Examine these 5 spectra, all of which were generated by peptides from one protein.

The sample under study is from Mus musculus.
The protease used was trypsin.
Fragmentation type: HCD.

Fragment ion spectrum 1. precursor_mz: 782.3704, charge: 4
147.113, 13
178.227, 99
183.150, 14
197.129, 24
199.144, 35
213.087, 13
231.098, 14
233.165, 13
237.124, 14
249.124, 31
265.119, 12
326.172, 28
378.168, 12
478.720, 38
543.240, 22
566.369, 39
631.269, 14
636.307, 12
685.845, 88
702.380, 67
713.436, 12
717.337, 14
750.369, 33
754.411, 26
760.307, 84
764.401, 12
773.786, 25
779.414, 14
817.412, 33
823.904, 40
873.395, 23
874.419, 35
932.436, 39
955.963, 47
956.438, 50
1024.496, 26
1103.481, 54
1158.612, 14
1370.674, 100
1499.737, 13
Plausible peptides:
1. HFTMNELTELYTFEPDLLDDPNSEKK: 99%
Assignments:
147.113 → y1+
213.087 → int. PD
231.098 → int. TE
237.124 → int. YT-CO
249.124 → int. FT
265.119 → int. YT
326.172 → int. PDL
378.168 → int. TFE
478.720 → b8-H2O++
543.240 → b9-H2O++
631.269 → b5+
685.845 → y12++
702.380 → y6+
750.369 → y13++
760.307 → b6+
817.412 → y7+
823.904 → y14++
873.395 → b7+
874.419 → y15++
932.436 → y8+
955.963 → y16++
956.438 → b8-H2O+
1103.481 → b9+
1158.612 → y10+
1370.674 → y12+
1499.737 → y13+

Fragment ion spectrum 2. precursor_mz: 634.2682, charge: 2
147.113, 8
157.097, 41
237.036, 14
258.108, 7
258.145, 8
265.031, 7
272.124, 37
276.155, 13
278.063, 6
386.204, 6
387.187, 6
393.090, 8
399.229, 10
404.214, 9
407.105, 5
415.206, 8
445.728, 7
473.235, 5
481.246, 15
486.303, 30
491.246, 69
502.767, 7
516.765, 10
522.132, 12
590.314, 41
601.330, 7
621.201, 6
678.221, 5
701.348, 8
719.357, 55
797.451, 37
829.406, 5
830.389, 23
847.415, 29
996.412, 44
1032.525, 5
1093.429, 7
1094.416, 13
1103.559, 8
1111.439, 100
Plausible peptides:
1. GVDC[+45.9877]QEVSQEK: 99%
Assignments:
147.113 → y1+
157.097 → b2+
237.036 → int. DC[+45.9877]-CO
258.108 → int. QE
258.145 → y2-H2O+
265.031 → int. DC[+45.9877]
272.124 → b3+
276.155 → y2+
278.063 → int. C[+45.9877]Q
386.204 → y3-H2O+
387.187 → y3-NH3+
393.090 → int. DC[+45.9877]Q
404.214 → y3+
407.105 → int. C[+45.9877]QE
415.206 → y7-H2O++
473.235 → y4-H2O+
491.246 → y4+
522.132 → int. DC[+45.9877]QE
590.314 → y5+
678.221 → b6+
701.348 → y6-H2O+
719.357 → y6+
829.406 → y7-H2O+
830.389 → y7-NH3+
847.415 → y7+
996.412 → y8+
1093.429 → y9-H2O+
1094.416 → y9-NH3+
1111.439 → y9+
Probably co-isolated: APEQRPAPNAAPVDPTLR/3 at m/z 634.01, with y4+ 486.303, y5+ 601.330, y7+ 797.451, b10+ 1032.525, b11+ 1103.559

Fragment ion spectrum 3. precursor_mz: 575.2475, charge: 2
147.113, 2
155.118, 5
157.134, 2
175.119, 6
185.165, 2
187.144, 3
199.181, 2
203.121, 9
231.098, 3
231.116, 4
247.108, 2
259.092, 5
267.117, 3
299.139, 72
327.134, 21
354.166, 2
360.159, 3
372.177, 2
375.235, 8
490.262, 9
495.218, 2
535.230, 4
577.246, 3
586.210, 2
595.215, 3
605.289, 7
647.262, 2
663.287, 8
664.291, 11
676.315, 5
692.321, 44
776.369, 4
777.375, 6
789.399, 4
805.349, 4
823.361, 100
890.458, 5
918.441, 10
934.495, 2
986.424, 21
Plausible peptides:
1. YYMSDDISR: 99%
Assignments:
175.119 → y1+
299.139 → a2+
327.134 → b2+
375.235 → y3+
490.262 → y4+
605.289 → y5+
692.321 → y6+
805.349 → y7-H2O+
823.361 → y7+
986.424 → y8+

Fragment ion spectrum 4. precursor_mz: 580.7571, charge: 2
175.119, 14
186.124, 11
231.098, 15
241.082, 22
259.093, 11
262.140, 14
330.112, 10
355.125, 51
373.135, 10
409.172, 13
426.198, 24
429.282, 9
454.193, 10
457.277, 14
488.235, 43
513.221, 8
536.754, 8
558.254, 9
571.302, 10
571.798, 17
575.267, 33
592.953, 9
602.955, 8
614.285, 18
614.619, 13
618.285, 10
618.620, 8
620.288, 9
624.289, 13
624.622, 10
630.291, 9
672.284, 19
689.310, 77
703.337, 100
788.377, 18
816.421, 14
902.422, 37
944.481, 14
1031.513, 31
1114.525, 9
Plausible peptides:
1. EENVNSPEDK: 99%
Assignments:
231.098 → a2+
241.082 → b2-H2O+
259.093 → b2+
262.140 → y2+
355.125 → b3-H2O+
373.135 → b3+
454.193 → b4-H2O+
488.235 → y4+
575.267 → y5+
672.284 → y6-NH3+
689.310 → y6+
788.377 → y7+
902.422 → y8+
Probably co-isolated: KSQLPGSESAR/2 at m/z 580.31, with y1+ 175.119, b4+ 457.277, y7+ 703.337, y8+ 816.421, y9+ 944.481, y10+ 1031.513

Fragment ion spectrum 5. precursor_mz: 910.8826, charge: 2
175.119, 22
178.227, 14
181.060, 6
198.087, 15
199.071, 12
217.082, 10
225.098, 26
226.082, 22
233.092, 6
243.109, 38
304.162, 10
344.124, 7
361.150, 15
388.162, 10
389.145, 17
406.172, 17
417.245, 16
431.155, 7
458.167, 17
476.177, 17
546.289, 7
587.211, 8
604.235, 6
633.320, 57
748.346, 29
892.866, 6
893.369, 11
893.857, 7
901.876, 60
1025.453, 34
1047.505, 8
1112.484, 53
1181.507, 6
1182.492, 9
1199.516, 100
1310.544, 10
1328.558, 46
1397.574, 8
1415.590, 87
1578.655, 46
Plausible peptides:
1. QNYSESSNYDSELER: 99%
Assignments:
175.119 → y1+
199.071 → int. SE-H2O
217.082 → int. SE
225.098 → b2-H2O+
226.082 → b2-NH3+
243.109 → b2+
304.162 → y2+
388.162 → b3-H2O+
389.145 → b3-NH3+
406.172 → b3+
417.245 → y3+
476.177 → b4-NH3+
546.289 → y4+
604.235 → b5-H2O+
633.320 → y5+
748.346 → y6+
901.876 → precursor-H2O++
1025.453 → y8+
1112.484 → y9+
1181.507 → y10-H2O+
1182.492 → y10-NH3+
1199.516 → y10+
1310.544 → y11-H2O+
1328.558 → y11+
1397.574 → y12-H2O+
1415.590 → y12+
1578.655 → y13+

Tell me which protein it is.
Transcriptional regulator ATRX (Atrx, Q61687).